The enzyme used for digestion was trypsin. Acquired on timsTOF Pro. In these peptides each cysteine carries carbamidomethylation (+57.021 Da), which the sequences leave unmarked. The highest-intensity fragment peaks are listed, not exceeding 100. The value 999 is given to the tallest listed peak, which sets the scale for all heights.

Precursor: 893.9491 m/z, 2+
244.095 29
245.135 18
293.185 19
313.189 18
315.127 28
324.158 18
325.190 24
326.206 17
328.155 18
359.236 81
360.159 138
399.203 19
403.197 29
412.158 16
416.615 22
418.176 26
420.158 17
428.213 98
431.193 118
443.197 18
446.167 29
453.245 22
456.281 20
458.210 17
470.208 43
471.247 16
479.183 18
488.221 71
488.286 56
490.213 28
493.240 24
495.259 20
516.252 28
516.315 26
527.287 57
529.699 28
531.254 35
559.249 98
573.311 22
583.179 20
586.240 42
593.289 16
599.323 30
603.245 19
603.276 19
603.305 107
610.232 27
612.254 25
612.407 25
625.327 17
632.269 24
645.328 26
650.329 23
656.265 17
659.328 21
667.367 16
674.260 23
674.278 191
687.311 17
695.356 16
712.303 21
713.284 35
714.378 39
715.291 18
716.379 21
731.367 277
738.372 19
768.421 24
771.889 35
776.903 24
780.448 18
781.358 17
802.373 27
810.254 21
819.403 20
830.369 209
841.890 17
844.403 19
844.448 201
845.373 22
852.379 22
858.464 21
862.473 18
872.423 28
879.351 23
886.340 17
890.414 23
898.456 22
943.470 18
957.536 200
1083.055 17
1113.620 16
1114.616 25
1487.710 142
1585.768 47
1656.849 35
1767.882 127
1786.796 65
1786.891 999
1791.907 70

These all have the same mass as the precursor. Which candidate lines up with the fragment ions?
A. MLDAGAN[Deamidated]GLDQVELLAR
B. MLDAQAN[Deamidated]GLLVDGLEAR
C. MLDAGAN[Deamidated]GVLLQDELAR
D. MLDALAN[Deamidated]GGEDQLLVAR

The answer is C. Matched b and y fragment ions: 11 for A, 7 for B, 17 for C and 6 for D.

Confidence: firm, 99%
Ion assignments: 359.236 y3 | 488.286 y4 | 603.305 y5 | 731.367 y6 | 844.448 y7 | 957.536 y8 | 1113.620 y10 | 714.378 y14^2+ | 771.889 y15^2+ | 245.135 b2 | 360.159 b3 | 431.193 b4 | 488.221 b5 | 559.249 b6 | 674.278 b7 | 830.369 b9 | 943.470 b10 | 471.247 y4-17 | 470.208 b5-18 | 656.265 b7-18 | 713.284 b8-18 | 403.197 a4 | 531.254 a6 | 802.373 a9 | 1786.891 prec | 315.127 int DAGA